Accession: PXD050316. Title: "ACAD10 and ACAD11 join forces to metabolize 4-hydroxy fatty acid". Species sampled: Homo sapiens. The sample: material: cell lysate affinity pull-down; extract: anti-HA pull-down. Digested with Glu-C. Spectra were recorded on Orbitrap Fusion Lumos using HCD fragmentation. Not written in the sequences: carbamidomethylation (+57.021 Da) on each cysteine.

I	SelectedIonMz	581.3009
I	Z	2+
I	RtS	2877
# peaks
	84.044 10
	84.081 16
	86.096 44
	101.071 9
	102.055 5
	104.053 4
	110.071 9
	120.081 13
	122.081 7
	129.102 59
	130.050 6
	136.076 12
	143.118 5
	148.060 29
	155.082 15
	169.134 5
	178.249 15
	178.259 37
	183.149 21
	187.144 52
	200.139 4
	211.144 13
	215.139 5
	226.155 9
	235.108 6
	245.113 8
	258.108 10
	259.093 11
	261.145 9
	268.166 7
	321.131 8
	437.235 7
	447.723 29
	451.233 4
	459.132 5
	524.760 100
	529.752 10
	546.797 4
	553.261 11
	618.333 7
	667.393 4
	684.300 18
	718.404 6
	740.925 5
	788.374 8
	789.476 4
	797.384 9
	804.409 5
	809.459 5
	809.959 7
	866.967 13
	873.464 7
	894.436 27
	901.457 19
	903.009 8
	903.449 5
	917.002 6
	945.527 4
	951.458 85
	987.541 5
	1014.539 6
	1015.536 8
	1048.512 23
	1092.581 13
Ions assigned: none made
Best hit: none found
Observed mass: 1160.587 Da